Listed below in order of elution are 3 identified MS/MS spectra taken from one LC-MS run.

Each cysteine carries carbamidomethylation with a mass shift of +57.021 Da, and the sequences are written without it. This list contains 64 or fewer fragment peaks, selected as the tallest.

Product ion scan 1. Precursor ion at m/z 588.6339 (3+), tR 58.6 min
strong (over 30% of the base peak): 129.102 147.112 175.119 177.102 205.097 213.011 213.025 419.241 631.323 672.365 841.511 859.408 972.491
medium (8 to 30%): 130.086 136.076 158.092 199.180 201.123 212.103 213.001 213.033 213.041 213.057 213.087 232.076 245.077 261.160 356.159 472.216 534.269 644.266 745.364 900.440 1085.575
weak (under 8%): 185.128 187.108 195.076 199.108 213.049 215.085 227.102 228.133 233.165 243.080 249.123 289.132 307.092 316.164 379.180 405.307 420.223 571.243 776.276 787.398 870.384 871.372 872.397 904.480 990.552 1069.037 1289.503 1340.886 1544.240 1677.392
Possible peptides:
1. NPEISHLLNNPDIMR isolated at M+1 | probable, 90%
Mods: none
Species: Homo sapiens
Ions assigned: 158.092 -> y1-NH3, 175.119 -> y1, 195.076 -> b2-NH3, 212.103 -> b2, 289.132 -> y2-NH3, 316.164 -> y5++, 419.241 -> y3, 534.269 -> y4, 631.323 -> y5, 745.364 -> y6, 859.408 -> y7, 904.480 -> b8, 972.491 -> y8, 1085.575 -> y9

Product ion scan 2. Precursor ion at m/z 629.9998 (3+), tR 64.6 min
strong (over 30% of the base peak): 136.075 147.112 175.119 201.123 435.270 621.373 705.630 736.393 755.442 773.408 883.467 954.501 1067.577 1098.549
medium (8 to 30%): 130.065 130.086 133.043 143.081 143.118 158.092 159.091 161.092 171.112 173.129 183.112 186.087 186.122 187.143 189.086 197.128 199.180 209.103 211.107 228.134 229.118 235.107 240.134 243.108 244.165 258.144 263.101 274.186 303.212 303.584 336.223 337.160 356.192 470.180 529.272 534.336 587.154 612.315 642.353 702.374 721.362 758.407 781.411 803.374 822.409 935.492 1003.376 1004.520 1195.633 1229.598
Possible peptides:
1. LNQQAHQLAFDSVFLR isolated at M+1 | probable, 90%
Mods: none
Species: Homo sapiens
Ions assigned: 158.092 -> y1-NH3, 175.119 -> y1, 209.103 -> int(AH), 211.107 -> b2-NH3, 228.134 -> b2, 235.107 -> int(FD-CO), 243.108 -> int(NQ), 263.101 -> int(FD), 337.160 -> int(QAH), 356.192 -> b3, 435.270 -> y3, 534.336 -> y4, 621.373 -> y5, 702.374 -> y12++, 736.393 -> y6, 803.374 -> b7-NH3, 883.467 -> y7, 954.501 -> y8, 1004.520 -> b9, 1067.577 -> y9, 1195.633 -> y10

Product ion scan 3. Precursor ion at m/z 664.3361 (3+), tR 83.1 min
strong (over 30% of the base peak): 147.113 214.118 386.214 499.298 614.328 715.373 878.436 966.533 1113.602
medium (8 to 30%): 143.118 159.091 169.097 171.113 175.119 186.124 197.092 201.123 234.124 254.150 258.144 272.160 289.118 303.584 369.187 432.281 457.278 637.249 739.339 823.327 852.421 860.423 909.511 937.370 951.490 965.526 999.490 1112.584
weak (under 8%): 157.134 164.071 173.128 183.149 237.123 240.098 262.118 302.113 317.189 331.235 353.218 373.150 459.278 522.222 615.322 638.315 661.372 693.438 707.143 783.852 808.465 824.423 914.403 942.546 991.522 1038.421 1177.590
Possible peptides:
1. GLTVQQWDALYTDLPNR isolated at M+1 | probable, 90%
Mods: none
Species: Homo sapiens
Ions assigned: 143.118 -> a2, 159.091 -> Imm-W, 171.113 -> b2, 173.128 -> int(TV-CO), 175.119 -> y1, 201.123 -> int(TV), 254.150 -> b3-H2O, 272.160 -> b3, 302.113 -> int(WD), 353.218 -> b4-H2O, 369.187 -> y3-NH3, 373.150 -> int(WDA), 386.214 -> y3, 499.298 -> y4, 614.328 -> y5, 715.373 -> y6, 860.423 -> y7-H2O, 878.436 -> y7, 991.522 -> y8, 999.490 -> b9, 1177.590 -> y10

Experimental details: The sample analysed here came from Homo sapiens. Cleavage enzyme: trypsin. Fragmented using HCD.